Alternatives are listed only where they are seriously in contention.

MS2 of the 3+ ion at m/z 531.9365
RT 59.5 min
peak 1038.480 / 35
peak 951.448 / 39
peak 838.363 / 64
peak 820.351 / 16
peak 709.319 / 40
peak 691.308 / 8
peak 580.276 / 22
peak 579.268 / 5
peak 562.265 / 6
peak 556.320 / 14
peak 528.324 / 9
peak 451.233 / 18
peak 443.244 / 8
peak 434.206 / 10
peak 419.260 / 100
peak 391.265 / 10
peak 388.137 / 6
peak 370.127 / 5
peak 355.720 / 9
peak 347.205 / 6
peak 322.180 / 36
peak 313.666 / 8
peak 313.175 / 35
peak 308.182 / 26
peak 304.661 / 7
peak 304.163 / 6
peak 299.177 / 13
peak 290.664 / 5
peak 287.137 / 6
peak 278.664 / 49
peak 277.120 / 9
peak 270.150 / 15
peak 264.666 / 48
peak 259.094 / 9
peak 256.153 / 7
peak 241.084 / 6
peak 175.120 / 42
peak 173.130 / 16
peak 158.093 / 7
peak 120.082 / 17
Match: [TMTpro]-NHSLEEEFER (very strong)
Modifications: a TMTpro tag on the N-terminus | Calculated mass: 1592.7755 Da | Precursor error: +7.6 ppm | Matched intensity: 83% | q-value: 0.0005 | Source protein: PEX5-related protein (Pex5l, Q8C437) | Location: 200-209 | Taxon: Mus musculus | Precursor neutral mass: 1592.788 Da | Order not shown by the fragments: none
Explained peaks:
175.120  y1 +R
304.163  y2 +E
451.233  y3 +F
580.276  y4 +E
709.319  y5 +E
838.363  y6 +E
951.448  y7 +L
1038.480  y8 +S
419.260  b1 +[TMTpro]-N
556.320  b2 +H
278.664  b2^2
322.180  b3^2 +S
443.244  b5^2 +LE
158.093  y1-17
287.137  y2-17
434.206  y3-17
562.265  y4-18
691.308  y5-18
820.351  y6-18
579.268  y9-18^2
270.150  b2-17^2
313.175  b3-18^2
313.666  b3-17^2
391.265  a1
528.324  a2
241.084  int. EE-18
259.094  int. EE
277.120  int. EF
370.127  int. EEE-18
388.137  int. EEE
120.082  F immonium

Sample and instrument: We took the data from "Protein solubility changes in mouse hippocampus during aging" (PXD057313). Organism(s): Mus musculus. Sample details: run type: fraction series; material: hippocampus; fraction: 15. Digestion of the proteins employed trypsin. Precursors were fragmented using HCD; instrument: Orbitrap Exploris 480.